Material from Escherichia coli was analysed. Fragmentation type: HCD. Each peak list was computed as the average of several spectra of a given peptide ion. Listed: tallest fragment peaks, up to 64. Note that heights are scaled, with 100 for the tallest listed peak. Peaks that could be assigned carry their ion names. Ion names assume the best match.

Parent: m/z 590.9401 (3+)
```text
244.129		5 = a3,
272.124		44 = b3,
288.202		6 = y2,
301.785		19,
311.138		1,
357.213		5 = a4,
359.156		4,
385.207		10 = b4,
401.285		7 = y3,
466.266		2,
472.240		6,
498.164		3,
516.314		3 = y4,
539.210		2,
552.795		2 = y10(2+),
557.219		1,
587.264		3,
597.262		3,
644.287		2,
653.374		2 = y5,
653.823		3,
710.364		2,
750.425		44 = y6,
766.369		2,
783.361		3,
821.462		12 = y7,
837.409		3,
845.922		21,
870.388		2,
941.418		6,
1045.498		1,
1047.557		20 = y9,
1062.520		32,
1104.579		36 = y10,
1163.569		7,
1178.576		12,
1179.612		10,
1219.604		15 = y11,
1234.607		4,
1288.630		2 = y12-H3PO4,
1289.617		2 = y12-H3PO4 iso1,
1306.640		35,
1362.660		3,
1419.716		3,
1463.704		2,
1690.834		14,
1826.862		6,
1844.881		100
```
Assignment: GDVIS(+79.97)DGPEAPHDILR [almost certain]
Calculated monoisotopic mass: 1769.7985 Da
Cleavages seen: 11 of 15
Protein's organism: Escherichia coli